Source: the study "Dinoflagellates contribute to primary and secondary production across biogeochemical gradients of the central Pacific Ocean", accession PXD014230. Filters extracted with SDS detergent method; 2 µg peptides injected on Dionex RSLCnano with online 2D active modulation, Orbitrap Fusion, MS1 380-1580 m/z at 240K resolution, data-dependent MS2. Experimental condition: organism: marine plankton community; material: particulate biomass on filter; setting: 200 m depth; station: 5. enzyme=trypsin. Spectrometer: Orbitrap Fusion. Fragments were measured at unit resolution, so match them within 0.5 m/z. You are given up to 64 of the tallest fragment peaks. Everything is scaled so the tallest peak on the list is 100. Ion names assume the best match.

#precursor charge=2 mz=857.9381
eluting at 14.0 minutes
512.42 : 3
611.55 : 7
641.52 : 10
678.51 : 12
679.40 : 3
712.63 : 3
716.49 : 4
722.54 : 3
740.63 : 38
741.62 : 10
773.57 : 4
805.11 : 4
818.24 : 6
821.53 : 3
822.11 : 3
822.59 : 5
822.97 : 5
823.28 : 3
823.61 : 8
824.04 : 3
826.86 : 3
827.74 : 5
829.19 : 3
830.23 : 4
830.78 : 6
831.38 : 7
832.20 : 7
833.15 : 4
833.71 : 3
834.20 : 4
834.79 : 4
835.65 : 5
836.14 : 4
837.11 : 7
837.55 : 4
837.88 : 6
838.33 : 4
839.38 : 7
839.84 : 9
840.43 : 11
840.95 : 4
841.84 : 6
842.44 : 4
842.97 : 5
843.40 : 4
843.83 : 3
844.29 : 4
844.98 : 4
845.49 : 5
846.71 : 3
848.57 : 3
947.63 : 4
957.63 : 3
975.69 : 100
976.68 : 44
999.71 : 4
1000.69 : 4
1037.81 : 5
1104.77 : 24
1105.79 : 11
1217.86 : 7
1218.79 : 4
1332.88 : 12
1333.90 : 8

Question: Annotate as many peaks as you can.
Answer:
678.51 → y5
975.69 → y8 +PTV
1104.77 → y9 +E
1217.86 → y10 +L
1332.88 → y11 +D
611.55 → b6
740.63 → b7 +E
1037.81 → b10 +PTV
957.63 → y8-H2O
722.54 → b7-H2O
712.63 → a7
679.40 → y5 13C
741.62 → b7 13C
976.68 → y8 13C
1105.79 → y9 13C
1218.79 → y10 13C
1333.90 → y11 13C

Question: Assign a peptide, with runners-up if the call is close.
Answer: AVLVDLEPTVC[+57.0215]DEVR
Estimated confidence: 99%
Lower-ranked matches: nothing close

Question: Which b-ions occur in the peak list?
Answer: b6, b7 and b10.

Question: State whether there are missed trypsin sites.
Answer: The peptide contains none.